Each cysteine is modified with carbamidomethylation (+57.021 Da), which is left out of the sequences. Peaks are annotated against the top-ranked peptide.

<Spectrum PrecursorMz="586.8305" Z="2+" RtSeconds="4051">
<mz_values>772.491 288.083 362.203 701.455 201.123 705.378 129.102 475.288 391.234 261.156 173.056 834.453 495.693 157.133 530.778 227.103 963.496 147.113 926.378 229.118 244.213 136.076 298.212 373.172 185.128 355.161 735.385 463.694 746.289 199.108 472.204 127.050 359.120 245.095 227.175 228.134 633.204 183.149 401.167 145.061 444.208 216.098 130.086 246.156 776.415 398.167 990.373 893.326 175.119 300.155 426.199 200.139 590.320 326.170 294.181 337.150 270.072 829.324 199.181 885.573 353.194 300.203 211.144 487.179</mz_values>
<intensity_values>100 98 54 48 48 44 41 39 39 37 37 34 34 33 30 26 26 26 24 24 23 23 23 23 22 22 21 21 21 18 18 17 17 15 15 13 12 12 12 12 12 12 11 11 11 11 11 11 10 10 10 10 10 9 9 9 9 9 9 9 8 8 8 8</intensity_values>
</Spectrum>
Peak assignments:
147.113  y1
261.156  y2
362.203  y3
475.288  y4
701.455  y6
772.491  y7
885.573  y8
173.056  b2
288.083  b3
401.167  b4
472.204  b5
129.102  y1-H2O
130.086  y1-NH3
270.072  b3-H2O
145.061  a2
373.172  a4
444.208  a5
298.212  int(IAI)
300.155  int(DIA)
Likeliest peptide: GDDIAILLTNK
Certainty: 0.99
Mods: none; Calculated mass: 1171.6449 Da; Mass error: +1.4 ppm; Matched intensity: 43%; Bond coverage: 8 of 10; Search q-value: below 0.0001; Neutral mass: 1171.646 Da; Order taken from the database: G1-D2
Looks chimeric with: LPEVACIPFK [z=2] - b2 211.144, y2 294.181, y3 391.234, y6 735.385, y7 834.453, y8 963.496

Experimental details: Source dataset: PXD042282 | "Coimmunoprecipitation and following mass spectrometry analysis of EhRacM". Derived from Entamoeba histolytica HM-1:IMSS. The enzyme used for digestion was trypsin. The spectra were recorded on Orbitrap Fusion Lumos.